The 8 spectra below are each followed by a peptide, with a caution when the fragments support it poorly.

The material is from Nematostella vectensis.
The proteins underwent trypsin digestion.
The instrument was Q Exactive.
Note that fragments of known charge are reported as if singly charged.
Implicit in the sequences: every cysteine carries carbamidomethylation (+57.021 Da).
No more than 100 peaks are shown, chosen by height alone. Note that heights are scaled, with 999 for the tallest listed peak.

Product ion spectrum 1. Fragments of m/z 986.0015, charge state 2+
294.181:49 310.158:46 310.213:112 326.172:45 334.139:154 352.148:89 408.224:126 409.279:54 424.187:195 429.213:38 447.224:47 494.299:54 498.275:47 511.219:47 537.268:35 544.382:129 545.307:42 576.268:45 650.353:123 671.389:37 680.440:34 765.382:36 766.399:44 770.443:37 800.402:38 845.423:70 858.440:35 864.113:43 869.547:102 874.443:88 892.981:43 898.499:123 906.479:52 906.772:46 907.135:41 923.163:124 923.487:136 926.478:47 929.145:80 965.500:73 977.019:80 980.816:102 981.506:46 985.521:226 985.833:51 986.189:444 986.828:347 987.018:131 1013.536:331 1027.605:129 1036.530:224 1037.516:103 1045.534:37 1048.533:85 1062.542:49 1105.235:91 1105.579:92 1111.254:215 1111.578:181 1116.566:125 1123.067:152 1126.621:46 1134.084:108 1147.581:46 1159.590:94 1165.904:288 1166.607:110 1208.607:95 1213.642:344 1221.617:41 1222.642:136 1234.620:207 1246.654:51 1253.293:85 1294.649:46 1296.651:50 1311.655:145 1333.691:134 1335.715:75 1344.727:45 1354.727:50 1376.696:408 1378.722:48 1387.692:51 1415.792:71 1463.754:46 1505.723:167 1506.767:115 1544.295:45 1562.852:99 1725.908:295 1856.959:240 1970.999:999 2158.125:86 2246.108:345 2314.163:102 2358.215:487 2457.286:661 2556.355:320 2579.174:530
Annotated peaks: {"294.181": "y2+", "408.224": "y3+", "906.479": "b7+", "1221.617": "y11+", "1506.767": "b13+", "1970.999": "precursor+"}
Interpretation: FCVPVFRNTGKEAGNFK, very weak, 35%

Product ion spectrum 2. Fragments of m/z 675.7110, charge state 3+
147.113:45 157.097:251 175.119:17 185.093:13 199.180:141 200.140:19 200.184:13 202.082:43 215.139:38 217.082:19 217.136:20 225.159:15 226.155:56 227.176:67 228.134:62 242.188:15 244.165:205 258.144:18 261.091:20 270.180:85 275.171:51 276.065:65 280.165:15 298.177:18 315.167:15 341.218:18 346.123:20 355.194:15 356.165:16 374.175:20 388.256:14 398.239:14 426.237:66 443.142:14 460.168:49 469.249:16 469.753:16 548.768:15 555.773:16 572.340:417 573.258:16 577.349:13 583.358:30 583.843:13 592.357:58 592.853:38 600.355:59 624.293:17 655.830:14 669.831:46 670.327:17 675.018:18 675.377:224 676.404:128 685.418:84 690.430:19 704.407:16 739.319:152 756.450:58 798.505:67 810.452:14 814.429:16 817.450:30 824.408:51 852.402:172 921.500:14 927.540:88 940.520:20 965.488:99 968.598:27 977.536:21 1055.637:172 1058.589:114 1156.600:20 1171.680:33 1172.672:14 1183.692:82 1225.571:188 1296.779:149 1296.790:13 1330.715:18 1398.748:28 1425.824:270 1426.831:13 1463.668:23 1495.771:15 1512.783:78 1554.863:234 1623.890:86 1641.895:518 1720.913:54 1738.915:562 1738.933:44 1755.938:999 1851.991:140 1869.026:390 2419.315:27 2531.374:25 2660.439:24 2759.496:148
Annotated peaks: no assignments
Interpretation: no confident match

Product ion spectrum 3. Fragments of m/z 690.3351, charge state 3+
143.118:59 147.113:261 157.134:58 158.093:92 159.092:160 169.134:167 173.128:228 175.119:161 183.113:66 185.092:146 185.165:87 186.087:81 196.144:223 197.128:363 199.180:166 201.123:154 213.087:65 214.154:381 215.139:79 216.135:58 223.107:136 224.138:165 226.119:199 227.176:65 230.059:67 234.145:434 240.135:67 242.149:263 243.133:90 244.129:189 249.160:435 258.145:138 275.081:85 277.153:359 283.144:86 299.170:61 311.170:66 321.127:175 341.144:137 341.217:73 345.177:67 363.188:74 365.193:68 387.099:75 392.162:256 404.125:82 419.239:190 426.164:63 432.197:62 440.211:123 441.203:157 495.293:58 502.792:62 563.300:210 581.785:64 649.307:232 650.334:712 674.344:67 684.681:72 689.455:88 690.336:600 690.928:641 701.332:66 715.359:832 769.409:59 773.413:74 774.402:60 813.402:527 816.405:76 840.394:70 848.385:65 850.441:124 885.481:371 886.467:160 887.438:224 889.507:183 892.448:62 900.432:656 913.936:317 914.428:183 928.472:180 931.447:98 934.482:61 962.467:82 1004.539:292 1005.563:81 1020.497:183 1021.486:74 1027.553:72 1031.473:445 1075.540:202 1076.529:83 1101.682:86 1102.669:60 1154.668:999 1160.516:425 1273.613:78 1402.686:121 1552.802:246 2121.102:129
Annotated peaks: no assignments
Interpretation: unassigned

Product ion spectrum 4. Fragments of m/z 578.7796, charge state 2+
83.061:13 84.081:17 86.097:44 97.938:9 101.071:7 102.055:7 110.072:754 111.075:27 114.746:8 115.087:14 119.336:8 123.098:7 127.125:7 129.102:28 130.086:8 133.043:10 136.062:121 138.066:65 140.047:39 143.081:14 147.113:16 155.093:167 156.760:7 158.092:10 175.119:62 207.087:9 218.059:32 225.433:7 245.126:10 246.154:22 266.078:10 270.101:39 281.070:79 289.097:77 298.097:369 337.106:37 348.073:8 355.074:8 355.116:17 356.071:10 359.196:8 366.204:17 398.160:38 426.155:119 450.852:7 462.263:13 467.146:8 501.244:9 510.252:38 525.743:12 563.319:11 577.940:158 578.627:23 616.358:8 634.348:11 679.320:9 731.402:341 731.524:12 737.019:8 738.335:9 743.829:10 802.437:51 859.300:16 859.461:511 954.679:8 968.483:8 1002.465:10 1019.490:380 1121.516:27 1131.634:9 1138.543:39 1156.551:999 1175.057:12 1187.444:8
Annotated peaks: no assignments
Interpretation: unknown

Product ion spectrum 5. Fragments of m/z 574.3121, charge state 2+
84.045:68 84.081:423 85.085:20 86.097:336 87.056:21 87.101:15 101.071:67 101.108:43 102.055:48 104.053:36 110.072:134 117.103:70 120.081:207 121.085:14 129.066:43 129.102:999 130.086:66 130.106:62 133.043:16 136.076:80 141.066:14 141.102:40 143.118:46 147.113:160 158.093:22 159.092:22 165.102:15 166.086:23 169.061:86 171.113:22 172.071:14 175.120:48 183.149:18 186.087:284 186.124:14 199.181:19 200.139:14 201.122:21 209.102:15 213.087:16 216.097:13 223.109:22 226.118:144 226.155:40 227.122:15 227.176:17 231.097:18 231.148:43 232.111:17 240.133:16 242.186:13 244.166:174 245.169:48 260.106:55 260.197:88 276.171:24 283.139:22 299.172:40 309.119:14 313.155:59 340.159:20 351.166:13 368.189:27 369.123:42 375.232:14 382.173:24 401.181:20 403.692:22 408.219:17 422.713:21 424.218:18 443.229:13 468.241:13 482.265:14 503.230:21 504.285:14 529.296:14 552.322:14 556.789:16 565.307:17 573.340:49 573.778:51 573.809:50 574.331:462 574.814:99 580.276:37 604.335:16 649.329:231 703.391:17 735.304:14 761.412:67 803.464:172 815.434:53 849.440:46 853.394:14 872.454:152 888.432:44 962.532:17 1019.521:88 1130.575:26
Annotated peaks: {"84.045": "immonium E-H2O", "84.081": "immonium K-NH3", "85.085": "immonium K-NH3 M+1", "86.097": "immonium L/I", "87.101": "immonium L/I M+1", "101.108": "a1+", "102.055": "immonium E", "104.053": "immonium M", "120.081": "immonium F", "121.085": "immonium F M+1", "129.102": "y1-H2O+", "130.086": "y1-NH3+", "130.106": "y1-H2O+ M+1", "147.113": "y1+", "242.186": "y2-H2O+", "260.197": "y2+", "276.171": "b2+", "408.219": "y7++", "565.307": "precursor-H2O++", "815.434": "y7+", "872.454": "y8+", "888.432": "b8+", "1019.521": "y9+"}
Interpretation: KFGPPTMELK, moderate, 70%

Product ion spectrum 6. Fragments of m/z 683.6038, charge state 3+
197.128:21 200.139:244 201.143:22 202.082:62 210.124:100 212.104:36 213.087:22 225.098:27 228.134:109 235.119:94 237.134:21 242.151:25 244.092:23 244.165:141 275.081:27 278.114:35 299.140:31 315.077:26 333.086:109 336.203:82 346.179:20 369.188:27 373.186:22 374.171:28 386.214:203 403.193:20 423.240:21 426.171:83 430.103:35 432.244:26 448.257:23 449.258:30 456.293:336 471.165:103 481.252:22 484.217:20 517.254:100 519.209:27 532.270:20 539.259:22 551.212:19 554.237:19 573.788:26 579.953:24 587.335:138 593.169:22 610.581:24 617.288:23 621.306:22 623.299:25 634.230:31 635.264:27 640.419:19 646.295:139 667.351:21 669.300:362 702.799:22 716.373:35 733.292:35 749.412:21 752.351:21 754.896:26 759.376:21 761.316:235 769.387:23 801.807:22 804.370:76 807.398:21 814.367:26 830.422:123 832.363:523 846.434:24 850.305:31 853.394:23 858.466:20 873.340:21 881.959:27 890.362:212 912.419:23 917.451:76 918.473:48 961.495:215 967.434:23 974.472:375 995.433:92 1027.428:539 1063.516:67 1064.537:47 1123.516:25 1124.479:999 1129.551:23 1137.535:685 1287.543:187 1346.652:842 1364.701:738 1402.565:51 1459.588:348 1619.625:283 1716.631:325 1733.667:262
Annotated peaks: no assignments
Interpretation: not identified

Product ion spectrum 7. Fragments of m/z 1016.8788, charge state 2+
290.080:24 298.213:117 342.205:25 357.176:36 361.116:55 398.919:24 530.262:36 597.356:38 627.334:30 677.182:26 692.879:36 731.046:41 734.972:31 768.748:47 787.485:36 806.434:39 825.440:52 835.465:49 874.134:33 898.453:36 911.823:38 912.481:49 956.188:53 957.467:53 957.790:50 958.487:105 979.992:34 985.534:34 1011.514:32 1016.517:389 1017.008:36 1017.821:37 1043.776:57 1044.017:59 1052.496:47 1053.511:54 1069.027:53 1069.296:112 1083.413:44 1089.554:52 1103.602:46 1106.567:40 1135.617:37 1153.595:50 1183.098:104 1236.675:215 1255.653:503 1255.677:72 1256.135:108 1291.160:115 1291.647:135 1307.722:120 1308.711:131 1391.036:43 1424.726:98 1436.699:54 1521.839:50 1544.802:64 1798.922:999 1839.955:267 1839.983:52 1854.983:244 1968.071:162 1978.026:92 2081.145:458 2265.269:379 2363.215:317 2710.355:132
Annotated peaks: no assignments
Interpretation: not identified

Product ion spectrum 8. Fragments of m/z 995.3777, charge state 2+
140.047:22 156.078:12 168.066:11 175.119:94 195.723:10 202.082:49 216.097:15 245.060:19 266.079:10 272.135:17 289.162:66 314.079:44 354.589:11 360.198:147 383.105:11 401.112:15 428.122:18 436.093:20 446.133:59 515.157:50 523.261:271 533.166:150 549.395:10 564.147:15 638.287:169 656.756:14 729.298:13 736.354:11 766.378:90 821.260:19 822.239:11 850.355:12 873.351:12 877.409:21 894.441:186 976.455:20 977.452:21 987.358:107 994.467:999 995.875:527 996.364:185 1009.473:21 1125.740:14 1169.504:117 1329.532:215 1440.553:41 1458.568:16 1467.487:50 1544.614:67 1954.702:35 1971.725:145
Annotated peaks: no assignments
Interpretation: unassigned